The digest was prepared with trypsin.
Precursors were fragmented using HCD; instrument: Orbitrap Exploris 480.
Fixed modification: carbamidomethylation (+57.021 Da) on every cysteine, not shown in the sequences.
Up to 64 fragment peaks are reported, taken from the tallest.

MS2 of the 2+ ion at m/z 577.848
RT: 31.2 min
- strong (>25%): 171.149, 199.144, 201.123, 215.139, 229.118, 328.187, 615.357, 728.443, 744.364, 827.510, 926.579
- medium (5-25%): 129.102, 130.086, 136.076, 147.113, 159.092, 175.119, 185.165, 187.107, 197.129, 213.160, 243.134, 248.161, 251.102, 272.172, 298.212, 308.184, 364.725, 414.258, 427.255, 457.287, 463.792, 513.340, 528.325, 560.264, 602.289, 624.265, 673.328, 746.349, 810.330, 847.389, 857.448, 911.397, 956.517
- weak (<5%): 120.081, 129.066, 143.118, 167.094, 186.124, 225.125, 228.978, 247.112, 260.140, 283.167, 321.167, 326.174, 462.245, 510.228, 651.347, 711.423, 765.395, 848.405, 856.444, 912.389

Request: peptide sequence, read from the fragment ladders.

Precursor record: m/z 577.848 | charge 2+ | neutral mass 1153.681 Da.

Reading the y ions from the C-terminus, with water plus a proton (19.018) as the start:
y1 175.119: +156.101 = R
y2 272.172: +97.053 = P
y4 457.287: +185.115 = a gap, perhaps G + K
y5 528.325: +71.038 = A
y6 615.357: +87.032 = S
y7 728.443: +113.086 = L/I
y8 827.510: +99.067 = V
y9 926.579: +99.069 = V
From the final y ion to the full peptide (MH+): 228.11 = a gap, perhaps D + L/I, or E + V, or M + P

Reading from the N-terminal end, the b series starts at a proton (1.007):
b2 229.118: +228.111 = a gap, perhaps D + L/I, or E + V, or M + P
b3 328.187: +99.069 = V
b4 427.255: +99.068 = V

Result: [228.111]VVLSA[185.115]PR, incomplete where a mass is shown. Read L as L or I.

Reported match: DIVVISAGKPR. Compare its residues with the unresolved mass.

DI accounts for the 228.111 gap (calc. 228.111).
GK accounts for the 185.115 gap (calc. 185.116).
Total: 1153.682 Da calculated, 1153.681 Da from the precursor.

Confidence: confident
Fragment matches: 129.066 [internal AG]; 171.149 [internal VV-CO]; 175.119 [y1]; 185.165 [internal IV-CO]; 186.124 [internal GK]; 199.144 [internal VV]; 201.123 [a2]; 213.160 [internal IV]; 229.118 [b2]; 272.172 [y2]; 308.184 [y6^2]; 328.187 [b3]; 364.725 [y7^2]; 414.258 [y8^2]; 427.255 [b4]; 457.287 [y4]; 463.792 [y9^2]; 528.325 [y5]; 615.357 [y6]; 728.443 [y7]; 827.510 [y8]; 926.579 [y9]